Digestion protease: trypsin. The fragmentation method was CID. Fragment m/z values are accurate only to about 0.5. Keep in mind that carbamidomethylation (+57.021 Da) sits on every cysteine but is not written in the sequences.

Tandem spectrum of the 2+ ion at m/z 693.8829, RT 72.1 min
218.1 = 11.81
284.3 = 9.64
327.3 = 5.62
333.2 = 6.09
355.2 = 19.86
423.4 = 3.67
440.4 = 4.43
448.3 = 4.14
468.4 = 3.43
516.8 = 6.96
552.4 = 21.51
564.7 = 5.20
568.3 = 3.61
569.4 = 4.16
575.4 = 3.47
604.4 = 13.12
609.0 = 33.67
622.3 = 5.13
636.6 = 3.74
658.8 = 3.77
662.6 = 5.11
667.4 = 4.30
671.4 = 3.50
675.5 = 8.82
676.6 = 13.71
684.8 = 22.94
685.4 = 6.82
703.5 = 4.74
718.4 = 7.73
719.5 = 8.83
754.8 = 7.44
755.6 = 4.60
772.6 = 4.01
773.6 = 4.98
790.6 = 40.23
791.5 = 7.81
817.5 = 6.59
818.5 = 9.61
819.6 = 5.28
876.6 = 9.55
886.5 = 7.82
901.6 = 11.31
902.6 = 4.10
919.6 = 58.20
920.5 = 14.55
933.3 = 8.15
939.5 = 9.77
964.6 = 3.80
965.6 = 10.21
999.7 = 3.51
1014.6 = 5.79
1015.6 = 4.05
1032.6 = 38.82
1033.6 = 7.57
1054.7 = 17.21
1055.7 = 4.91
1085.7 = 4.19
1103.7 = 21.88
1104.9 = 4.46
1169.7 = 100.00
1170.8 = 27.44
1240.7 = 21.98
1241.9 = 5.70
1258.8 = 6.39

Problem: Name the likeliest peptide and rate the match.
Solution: GLLAIESVRDDAK - confident

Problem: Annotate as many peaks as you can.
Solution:
y2: 218.1
b3: 284.3
a4: 327.3
y3: 333.2
b4: 355.2
a5: 440.4
y4: 448.3
b5: 468.4
y10++: 552.4
a6: 569.4
y5: 604.4
y11++: 609.0
precursor-H2O++: 684.8
y6: 703.5
a8: 755.6
y7-H2O: 772.6
y7-NH3: 773.6
y7: 790.6
y7 iso1: 791.5
y8-H2O: 901.6
y8-H2O iso1: 902.6
y8: 919.6
y8 iso1: 920.5
b9: 939.5
y9-H2O: 1014.6
y9: 1032.6
y9 iso1: 1033.6
b10: 1054.7
b10 iso1: 1055.7
y10-H2O: 1085.7
y10: 1103.7
y10 iso1: 1104.9
b11: 1169.7
b11 iso1: 1170.8
b12: 1240.7
b12 iso1: 1241.9

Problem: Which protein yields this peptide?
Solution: Putative dipeptidase SAV1751 (SAV1751, Q7A2R1), residues 19 to 31.

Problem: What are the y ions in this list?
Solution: y2, y3, y4, y5, y6, y7, y8, y9, y10 and y11.